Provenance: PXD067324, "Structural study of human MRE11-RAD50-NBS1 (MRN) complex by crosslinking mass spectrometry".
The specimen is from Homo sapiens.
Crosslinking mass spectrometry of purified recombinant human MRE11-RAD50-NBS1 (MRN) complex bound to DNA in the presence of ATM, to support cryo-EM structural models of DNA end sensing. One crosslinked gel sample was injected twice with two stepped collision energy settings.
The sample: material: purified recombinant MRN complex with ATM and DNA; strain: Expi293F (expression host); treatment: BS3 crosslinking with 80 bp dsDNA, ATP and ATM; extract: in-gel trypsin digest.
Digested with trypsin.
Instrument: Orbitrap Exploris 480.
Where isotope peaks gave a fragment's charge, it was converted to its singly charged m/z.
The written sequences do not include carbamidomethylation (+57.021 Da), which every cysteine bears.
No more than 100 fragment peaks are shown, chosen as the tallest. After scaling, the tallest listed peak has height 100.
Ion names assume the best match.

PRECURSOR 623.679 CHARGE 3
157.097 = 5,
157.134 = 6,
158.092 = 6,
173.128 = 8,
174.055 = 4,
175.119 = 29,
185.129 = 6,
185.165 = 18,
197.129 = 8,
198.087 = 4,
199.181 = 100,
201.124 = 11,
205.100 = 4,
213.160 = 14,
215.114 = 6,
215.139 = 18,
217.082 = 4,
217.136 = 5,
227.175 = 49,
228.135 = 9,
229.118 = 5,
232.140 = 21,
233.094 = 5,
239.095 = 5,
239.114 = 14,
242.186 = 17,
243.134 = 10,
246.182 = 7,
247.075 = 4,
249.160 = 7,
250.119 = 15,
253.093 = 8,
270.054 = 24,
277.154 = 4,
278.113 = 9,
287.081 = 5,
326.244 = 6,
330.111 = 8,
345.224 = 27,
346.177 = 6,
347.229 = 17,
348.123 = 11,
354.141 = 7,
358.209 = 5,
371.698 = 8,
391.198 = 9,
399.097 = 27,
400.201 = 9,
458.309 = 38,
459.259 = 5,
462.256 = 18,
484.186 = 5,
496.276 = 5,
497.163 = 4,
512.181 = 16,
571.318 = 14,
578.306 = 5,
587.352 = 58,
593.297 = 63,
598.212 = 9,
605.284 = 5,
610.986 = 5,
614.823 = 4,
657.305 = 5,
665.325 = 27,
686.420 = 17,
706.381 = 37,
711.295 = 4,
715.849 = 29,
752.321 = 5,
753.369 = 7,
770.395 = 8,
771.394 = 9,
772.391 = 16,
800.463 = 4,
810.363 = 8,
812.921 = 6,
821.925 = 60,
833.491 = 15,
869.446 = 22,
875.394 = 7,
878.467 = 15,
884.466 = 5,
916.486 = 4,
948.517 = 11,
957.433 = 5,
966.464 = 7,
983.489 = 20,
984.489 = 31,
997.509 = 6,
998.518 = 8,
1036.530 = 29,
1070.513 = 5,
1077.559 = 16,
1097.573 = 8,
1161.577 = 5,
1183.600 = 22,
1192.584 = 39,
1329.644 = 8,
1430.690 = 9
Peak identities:
175.12  y1
232.14  y2
345.22  y3
458.31  y4
587.35  y5
686.42  y6
833.49  y7
948.52  y8
1077.56  y9
1192.58  y10
1329.64  y11
665.33  y11^2
1430.69  y12
715.85  y12^2
772.39  y13^2
821.93  y14^2
878.47  y15^2
227.18  b2
326.24  b3
1036.53  b9
1183.60  b10
158.09  y1-17
215.11  y2-17
812.92  y14-18^2
199.18  a2
185.17  internal LV-28
197.13  internal IT-18
201.12  internal VE-28
213.16  internal LV
215.14  internal IT
229.12  internal VE
239.11  internal TH
243.13  internal EL
253.09  internal HD
354.14  internal THD
497.16  internal HDED
ID: LLVITHDEDFVELLGR (probable, 90%)
PTMs: none | Formula: C85H137N21O26 | Share of listed intensity explained: 55% | From protein: DNA repair protein RAD50 (RAD50, Q92878) | Residues: 1264-1279 | Species: Homo sapiens | Neutral mass: 1868.015 Da | Cleavage: one end was not made by the enzyme